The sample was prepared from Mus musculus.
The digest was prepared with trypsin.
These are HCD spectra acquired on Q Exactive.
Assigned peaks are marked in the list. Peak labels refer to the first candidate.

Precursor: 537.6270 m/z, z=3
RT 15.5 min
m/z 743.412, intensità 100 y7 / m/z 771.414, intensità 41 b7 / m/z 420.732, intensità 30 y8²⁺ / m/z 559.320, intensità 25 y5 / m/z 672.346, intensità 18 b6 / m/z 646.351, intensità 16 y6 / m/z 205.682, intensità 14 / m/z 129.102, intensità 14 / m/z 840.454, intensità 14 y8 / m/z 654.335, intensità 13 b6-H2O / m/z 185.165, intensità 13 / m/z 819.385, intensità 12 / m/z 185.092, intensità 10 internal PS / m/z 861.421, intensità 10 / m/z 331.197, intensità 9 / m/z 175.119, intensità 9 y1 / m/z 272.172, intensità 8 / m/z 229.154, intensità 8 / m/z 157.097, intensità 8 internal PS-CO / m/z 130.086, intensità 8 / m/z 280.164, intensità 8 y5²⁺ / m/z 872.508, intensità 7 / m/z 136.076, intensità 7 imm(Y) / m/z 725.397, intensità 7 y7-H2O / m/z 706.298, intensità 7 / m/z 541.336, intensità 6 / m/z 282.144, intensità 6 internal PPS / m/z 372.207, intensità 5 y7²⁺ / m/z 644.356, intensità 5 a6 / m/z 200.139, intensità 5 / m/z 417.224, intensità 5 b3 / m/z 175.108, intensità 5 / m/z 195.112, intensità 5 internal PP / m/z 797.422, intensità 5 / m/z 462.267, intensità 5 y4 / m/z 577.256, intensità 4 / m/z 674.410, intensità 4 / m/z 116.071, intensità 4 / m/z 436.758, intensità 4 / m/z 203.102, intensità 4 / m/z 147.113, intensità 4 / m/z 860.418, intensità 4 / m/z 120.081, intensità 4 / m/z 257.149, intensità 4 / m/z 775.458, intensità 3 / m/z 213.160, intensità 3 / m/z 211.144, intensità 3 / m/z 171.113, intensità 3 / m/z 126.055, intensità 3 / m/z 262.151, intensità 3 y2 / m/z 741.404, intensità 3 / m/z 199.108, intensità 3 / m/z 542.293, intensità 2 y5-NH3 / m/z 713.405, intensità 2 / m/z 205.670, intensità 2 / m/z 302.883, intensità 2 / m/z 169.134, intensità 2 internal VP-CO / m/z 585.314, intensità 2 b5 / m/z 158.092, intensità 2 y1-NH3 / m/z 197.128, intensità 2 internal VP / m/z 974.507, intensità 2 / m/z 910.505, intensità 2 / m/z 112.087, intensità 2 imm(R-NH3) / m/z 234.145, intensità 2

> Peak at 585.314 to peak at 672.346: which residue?
A gap of 87.032 fits serine (S), residue mass 87.032.

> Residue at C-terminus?
R (arginine).

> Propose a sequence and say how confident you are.
YPRPASVPPSPSLSR (very strong, 99%)

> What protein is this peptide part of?
Glycogen [starch] synthase, muscle (Gys1, Q9Z1E4), residues 636 to 650.

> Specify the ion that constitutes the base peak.
That peak, m/z 743.412, is y7: the last 7 residues (PSPSLSR), charge 1+.